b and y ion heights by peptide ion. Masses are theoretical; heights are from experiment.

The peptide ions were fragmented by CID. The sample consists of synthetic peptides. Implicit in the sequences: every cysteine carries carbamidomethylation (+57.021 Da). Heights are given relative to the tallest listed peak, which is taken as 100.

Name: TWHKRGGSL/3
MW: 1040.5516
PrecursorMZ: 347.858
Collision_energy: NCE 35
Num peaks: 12
132.102 8 y1
288.134 19 b2
309.190 4 y6++
333.177 100 y4
355.198 6 b5++
377.720 83 y7++
412.220 4 b7++
425.193 2 b3
455.736 37 b8++
470.759 35 y8++
489.278 2 y5
617.373 1 y6

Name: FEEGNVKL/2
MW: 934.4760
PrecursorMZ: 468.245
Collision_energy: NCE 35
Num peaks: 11
260.197 10 y2
277.118 47 b2
359.265 3 y3
402.698 8 b7++
406.161 9 b3
530.330 19 y5
577.225 2 b5
659.372 100 y6
676.294 14 b6
788.415 8 y7
804.389 10 b7

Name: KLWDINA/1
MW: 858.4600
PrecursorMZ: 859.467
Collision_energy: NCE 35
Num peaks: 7
317.182 2 y3
428.266 16 b3
543.293 35 b4
618.288 9 y5
656.377 100 b5
731.372 7 y6
770.420 23 b6

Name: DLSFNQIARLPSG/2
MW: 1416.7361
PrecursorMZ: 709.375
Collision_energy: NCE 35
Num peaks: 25
260.124 37 y3
316.150 2 b3
357.219 2 y7++
373.208 17 y4
421.248 1 y8++
463.219 1 b4
478.270 2 y9++
523.275 13 b9++
529.309 36 y5
551.804 7 y10++
577.262 7 b5
579.817 18 b10++
595.320 22 y11++
600.346 19 y6
628.343 19 b11++
651.862 6 y12++
671.859 81 b12++
818.404 10 b7
841.489 5 y8
889.441 17 b8
955.532 7 y9
1045.542 27 b9
1102.600 3 y10
1158.627 100 b10
1189.632 2 y11

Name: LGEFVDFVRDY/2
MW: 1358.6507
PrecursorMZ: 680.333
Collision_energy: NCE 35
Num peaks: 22
297.108 7 y2
300.155 7 b3
447.224 13 b4
453.209 47 y3
530.759 2 y8++
532.282 7 b9++
546.292 23 b5
552.278 26 y4
589.796 27 b10++
595.280 4 y9++
623.791 1 y10++
661.319 13 b6
699.346 31 y5
808.388 13 b7
814.373 100 y6
907.456 24 b8
913.441 43 y7
1060.510 24 y8
1063.557 22 b9
1178.584 5 b10
1189.552 4 y9
1246.574 4 y10

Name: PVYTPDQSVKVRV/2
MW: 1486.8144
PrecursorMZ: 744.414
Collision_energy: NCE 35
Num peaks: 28
274.187 3 y2
344.229 2 y6++
360.192 13 b3
373.256 5 y3
408.259 3 y7++
461.239 15 b4
465.772 3 y8++
501.351 10 y4
514.298 33 y9++
558.292 8 b5
564.822 10 y10++
600.419 12 y5
607.824 10 b11++
646.354 65 y11++
673.319 28 b6
685.875 100 b12++
687.451 30 y6
695.888 42 y12++
801.378 5 b7
815.510 33 y7
888.410 7 b8
930.537 10 y8
987.478 7 b9
1027.589 95 y9
1115.573 3 b10
1128.637 22 y10
1214.642 5 b11
1291.700 20 y11

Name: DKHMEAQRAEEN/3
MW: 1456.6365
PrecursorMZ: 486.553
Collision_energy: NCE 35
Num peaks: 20
244.129 5 b2
262.103 2 y2
321.139 4 b5++
356.658 5 b6++
381.188 1 b3
391.146 1 y3
409.194 6 y7++
420.687 3 b7++
462.183 2 y4
498.738 4 b8++
512.229 1 b4
534.256 6 b9++
539.235 2 y9++
598.777 23 b10++
607.765 4 y10++
618.284 3 y5
641.271 2 b5
663.299 100 b11++
746.343 2 y6
817.380 3 y7

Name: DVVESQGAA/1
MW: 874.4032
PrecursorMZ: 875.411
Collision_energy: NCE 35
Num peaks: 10
314.171 1 b3
346.172 1 y4
433.204 7 y5
443.214 6 b4
530.246 5 b5
562.247 8 y6
658.304 19 b6
661.315 8 y7
715.326 18 b7
786.363 100 b8

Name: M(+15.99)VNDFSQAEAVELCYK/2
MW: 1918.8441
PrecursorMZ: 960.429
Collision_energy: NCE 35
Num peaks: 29
310.176 5 y2
361.154 3 b3
470.207 28 y3
476.181 9 b4
583.291 32 y4
605.792 4 y10++
623.249 17 b5
710.281 6 b6
712.333 100 y5
722.842 1 y12++
811.402 34 y6
837.377 5 y14++
838.340 12 b7
882.439 48 y7
909.377 14 b8
1011.482 43 y8
1038.420 15 b9
1082.519 49 y9
1109.457 13 b10
1208.525 38 b11
1210.577 30 y10
1297.609 68 y11
1337.568 15 b12
1444.678 15 y12
1450.652 12 b13
1559.705 10 y13
1610.682 4 b14
1673.748 13 y14
1773.746 3 b15

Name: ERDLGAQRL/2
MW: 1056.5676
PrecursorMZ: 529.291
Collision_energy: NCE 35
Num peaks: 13
286.151 8 b2
329.206 5 y6++
401.178 100 b3
416.262 11 y3
463.744 54 b8++
464.770 8 y8++
514.262 8 b4
544.320 19 y5
571.283 5 b5
642.321 14 b6
657.404 97 y6
770.379 14 b7
772.431 11 y7

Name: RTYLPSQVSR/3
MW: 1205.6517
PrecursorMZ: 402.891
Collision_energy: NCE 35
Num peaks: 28
129.582 4 b2++
131.579 8 y2++
175.119 38 y1
181.113 3 y3++
211.113 7 b3++
245.143 4 y4++
258.156 3 b2
262.151 17 y2
267.655 4 b4++
288.659 67 y5++
316.182 7 b5++
337.185 39 y6++
359.698 30 b6++
361.219 25 y3
393.727 88 y7++
421.219 30 b3
423.727 13 b7++
473.261 25 b8++
475.259 5 y8++
489.278 18 y4
516.777 100 b9++
525.783 17 y9++
534.303 76 b4
576.310 9 y5
631.356 4 b5
673.363 17 y6
718.388 3 b6
846.447 1 b7

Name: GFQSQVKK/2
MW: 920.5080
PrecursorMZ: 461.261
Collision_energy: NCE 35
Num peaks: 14
147.113 14 y1
205.097 34 b2
275.208 20 y2
333.156 19 b3
359.216 24 y6++
374.276 12 y3
420.188 5 b4
432.751 22 y7++
502.335 12 y4
548.246 12 b5
589.367 100 y5
647.315 27 b6
717.425 62 y6
775.410 4 b7

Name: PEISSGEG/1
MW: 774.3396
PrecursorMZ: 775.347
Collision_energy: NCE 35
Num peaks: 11
227.103 14 b2
262.103 1 y3
340.187 36 b3
349.135 6 y4
427.219 21 b4
436.167 18 y5
514.251 19 b5
549.251 33 y6
571.272 15 b6
678.294 2 y7
700.315 100 b7